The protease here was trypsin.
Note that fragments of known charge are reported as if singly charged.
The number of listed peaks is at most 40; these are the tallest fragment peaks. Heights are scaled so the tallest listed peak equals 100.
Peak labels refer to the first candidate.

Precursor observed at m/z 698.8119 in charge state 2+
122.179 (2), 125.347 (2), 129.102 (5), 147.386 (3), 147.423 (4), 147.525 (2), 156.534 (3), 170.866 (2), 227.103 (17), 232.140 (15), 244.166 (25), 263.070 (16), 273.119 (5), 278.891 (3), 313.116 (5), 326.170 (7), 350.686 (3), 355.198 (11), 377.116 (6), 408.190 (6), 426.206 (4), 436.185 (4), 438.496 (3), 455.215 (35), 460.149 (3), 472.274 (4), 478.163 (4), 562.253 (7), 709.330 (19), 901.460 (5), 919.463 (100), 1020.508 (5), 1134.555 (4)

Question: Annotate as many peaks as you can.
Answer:
| m/z | ion |
|---|---|
| 232.140 | y2 |
| 562.253 | y5 |
| 709.330 | y6 |
| 919.463 | y8 |
| 1020.508 | y9 |
| 1134.555 | y10 |
| 263.070 | b2 |
| 377.116 | b3 |
| 478.163 | b4 |
| 901.460 | y8-18 |
| 313.116 | b3-64 |
| 460.149 | b4-18 |

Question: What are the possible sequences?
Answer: M(+15.99)DNTPLFNTDGR, probability 0.99

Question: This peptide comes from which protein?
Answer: Mannose-1-phosphate guanyltransferase alpha (LOC118277452, A0A2H1WMW3, Spodoptera frugiperda), residues 362 to 373 (shared; other genes: 1).

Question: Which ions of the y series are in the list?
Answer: y2, y5, y6, y8, y9 and y10.

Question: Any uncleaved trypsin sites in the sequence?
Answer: Count: 0.